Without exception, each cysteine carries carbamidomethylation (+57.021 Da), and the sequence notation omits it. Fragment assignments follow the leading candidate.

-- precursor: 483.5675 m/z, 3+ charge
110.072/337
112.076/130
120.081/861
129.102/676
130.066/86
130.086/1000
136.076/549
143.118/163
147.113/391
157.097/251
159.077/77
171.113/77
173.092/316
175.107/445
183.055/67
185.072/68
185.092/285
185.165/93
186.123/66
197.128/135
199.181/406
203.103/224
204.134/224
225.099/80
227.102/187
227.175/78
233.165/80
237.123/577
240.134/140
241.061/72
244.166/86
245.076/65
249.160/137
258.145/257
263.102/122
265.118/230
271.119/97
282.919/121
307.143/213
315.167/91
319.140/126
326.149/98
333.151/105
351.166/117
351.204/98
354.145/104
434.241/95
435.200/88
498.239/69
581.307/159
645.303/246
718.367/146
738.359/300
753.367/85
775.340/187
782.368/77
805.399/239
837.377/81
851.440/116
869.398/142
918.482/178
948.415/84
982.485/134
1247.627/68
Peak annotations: 147.113 y1, 204.134 y2, 351.204 y3, 498.239 y4, 645.303 y5, 782.368 y6, 869.398 y7, 435.200 y7 2+, 982.485 y8, 203.103 b2, 129.102 y1-H2O, 130.086 y1-NH3, 186.123 y2-H2O, 434.241 y4-CH4SO, 581.307 y5-CH4SO, 718.367 y6-CH4SO, 805.399 y7-CH4SO, 918.482 y8-CH4SO, 185.092 b2-H2O, 175.107 a2, 225.099 int(SH), 237.123 int(TY-CO), 265.118 int(TY), 110.072 imm(H), 120.081 imm(F), 136.076 imm(Y)
Top candidate: TTTYLSHFM(ox)FGK (0.99)
Modified residues: oxidation on M9
Theoretical neutral mass: 1447.6806 Da
Mass error: +0.1 ppm
Explained intensity: 60%
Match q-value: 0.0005
Species: Spodoptera frugiperda
Measured neutral mass: 1447.681 Da
Order taken from the database: T3-Y4

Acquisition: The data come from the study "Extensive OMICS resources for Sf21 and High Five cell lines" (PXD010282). The study covers Spodoptera frugiperda and Trichoplusia ni. Recorded for this sample: strain: Sf21; material: cells; extract: tryptic peptides, high pH reversed-phase prefractionated; method: MaxQuant Andromeda peak list, HCD FTMS. Proteins were cut into peptides with trypsin. Fragment peaks have been charge-reduced to 1+ wherever their charge could be determined.